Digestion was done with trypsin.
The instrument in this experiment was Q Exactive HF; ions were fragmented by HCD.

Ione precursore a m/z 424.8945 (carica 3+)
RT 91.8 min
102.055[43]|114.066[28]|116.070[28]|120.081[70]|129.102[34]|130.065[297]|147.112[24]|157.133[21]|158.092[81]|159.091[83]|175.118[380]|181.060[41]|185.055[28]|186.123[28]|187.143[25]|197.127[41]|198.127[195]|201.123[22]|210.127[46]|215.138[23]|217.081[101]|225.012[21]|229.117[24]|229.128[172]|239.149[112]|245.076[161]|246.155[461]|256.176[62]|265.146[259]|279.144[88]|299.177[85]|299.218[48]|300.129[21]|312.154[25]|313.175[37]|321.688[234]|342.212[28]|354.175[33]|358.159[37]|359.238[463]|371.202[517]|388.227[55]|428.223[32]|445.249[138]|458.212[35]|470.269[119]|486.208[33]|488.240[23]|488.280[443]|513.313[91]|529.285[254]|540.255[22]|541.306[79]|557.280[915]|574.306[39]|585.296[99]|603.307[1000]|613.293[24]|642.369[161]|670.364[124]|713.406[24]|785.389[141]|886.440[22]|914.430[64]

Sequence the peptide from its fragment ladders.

Precursor neutral mass is 1271.662 Da (m/z 424.8945, charge state 3+).

The y series is read from the C-terminus and starts from water plus a proton (19.018):
y1 175.118: +156.100 = R
y2 246.155: +71.037 = A
y3 359.238: +113.083 = L/I
y4 488.280: +129.042 = E
y5 603.307: +115.027 = D
Between the last y ion and the whole peptide (MH+): 669.36 = a gap that this step does not resolve

In the b series, reading runs from the N-terminus and begins at a proton (1.007):
b2 256.176: +255.169 = a gap that could be R + V
b3 371.202: +115.026 = D
b4 557.280: +186.078 = W
b5 670.364: +113.084 = L/I
b6 785.389: +115.025 = D
b7 914.430: +129.041 = E
MH+ less water exceeds the last b ion by 340.23, corresponding to a gap that this step does not resolve

Sequence with mass gaps: <gap 255.169>DWLDELAR. L = Leu or Ile.

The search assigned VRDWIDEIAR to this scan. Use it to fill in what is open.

The gap of 255.169 is VR, calculated 255.170.
The whole peptide comes to 1271.662 Da, against 1271.662 measured.

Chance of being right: 0.99
Marked peaks: y(1) = 175.118, y(2) = 246.155, y(3) = 359.238, y(4) = 488.280, y(5) = 603.307, b(2) = 256.176, b(3) = 371.202, b(4) = 557.280, b(4)^2 = 279.144, b(5) = 670.364, b(6) = 785.389, b(7) = 914.430, y(1)-NH3 = 158.092, y(2)-NH3 = 229.128, y(3)-NH3 = 342.212, y(4)-H2O = 470.269, y(5)-H2O = 585.296, b(2)-NH3 = 239.149, b(2)-NH3^2 = 120.081, b(3)-NH3 = 354.175, b(4)-NH3 = 540.255, a(4) = 529.285, a(5) = 642.369, a(7) = 886.440, internal-ID-CO = 201.123, internal-DE-CO = 217.081, internal-ID = 229.117, internal-DE = 245.076, internal-IDE = 358.159, internal-RDW = 458.212, imm. E = 102.055, imm. W = 159.091